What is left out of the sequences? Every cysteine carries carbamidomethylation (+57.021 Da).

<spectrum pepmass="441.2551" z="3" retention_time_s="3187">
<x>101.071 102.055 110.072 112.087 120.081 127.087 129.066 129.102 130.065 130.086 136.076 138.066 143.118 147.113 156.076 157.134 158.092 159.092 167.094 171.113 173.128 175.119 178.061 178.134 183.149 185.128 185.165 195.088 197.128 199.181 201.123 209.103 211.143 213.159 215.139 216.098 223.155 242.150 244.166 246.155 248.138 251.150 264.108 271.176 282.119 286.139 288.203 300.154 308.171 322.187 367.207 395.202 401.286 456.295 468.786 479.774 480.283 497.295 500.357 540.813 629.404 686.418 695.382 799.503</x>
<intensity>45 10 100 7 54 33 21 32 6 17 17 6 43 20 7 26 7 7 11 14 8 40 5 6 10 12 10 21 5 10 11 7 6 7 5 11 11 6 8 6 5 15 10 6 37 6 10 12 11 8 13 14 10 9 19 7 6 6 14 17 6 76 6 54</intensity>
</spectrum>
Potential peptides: {"GALSGHLGEVLIR": 0.90}
Modified residues: none
Formula: C58H100N18O17
Monoisotopic mass: 1320.7514 Da
Error: -6.0 ppm
Share of listed intensity explained: 69%
Backbone bonds with an ion: 11 of 12
Observed mass: 1320.743 Da
Labelled peaks: 101.071 [a2], 102.055 [imm. E], 110.072 [imm. H], 112.087 [imm. R-17], 129.066 [b2], 143.118 [LG-28 internal], 157.134 [AL-28 internal], 158.092 [y1-17], 167.094 [GH-28 internal], 171.113 [LG internal], 173.128 [LS-28 internal], 175.119 [y1], 185.128 [AL internal], 185.165 [VL-28 internal], 195.088 [GH internal], 201.123 [LS internal], 213.159 [VL internal], 223.155 [HL-28 internal], 242.150 [b3], 251.150 [HL internal], 264.108 [SGH-18 internal], 271.176 [y2-17], 282.119 [SGH internal], 286.139 [GEV internal], 288.203 [y2], 300.154 [LGE internal], 308.171 [GHL internal], 395.202 [LSGH internal], 401.286 [y3], 468.786 [y8^2], 497.295 [y9^2], 500.357 [y4], 540.813 [y10^2], 629.404 [y5], 686.418 [y6], 799.503 [y7]

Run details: The specimen is from Homo sapiens. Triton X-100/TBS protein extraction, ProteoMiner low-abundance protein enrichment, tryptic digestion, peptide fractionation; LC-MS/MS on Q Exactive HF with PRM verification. Fragmentation = HCD.